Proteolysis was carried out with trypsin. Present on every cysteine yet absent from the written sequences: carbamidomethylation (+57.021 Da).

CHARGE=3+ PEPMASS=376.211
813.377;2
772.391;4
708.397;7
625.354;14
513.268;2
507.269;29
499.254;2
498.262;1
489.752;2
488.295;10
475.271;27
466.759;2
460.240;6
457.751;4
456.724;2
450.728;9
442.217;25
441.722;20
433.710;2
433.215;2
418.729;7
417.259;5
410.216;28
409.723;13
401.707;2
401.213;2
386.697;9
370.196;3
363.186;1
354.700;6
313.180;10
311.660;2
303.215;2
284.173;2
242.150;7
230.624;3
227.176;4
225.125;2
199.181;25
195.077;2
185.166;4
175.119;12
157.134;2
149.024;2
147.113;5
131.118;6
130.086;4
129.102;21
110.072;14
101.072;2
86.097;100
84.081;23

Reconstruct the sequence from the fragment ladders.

With a charge of 3+, the precursor at m/z 376.211 amounts to 1125.611 Da as a neutral molecule.

With water plus a proton (19.018) as the starting point, the y ladder from the C-terminus reads:
y1 175.119: +156.101 = R
y2 303.215: +128.096 = K
y3 417.259: +114.044 = N
y4 488.295: +71.036 = A
y5 625.354: +137.059 = H
y6 772.391: +147.037 = M(+15.99)
Remaining mass between the last y ion and MH+: 354.23 = a gap that this step does not resolve

Sequence with mass gaps: <354.23>M[Oxidation]HANKR.

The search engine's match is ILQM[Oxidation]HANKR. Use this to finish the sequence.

ILQ accounts for the 354.23 gap (calc. 354.227).
The peptide's calculated mass is 1125.608 Da.

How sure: 0.99
Fragment matches: y1 175.119; y2 303.215; y3 417.259; y4 488.295; y5 625.354; y5++ 313.180; y6 772.391; y6++ 386.697; y7++ 450.728; y8++ 507.269; b2 227.176; y6-CH4SO++ 354.700; y7-CH4SO++ 418.729; y7-NH3++ 442.217; y8-CH4SO++ 475.271; a2 199.181; int LQ 242.150; Imm-K-NH3 84.081; Imm-L/I 86.097; Imm-Q 101.072; Imm-H 110.072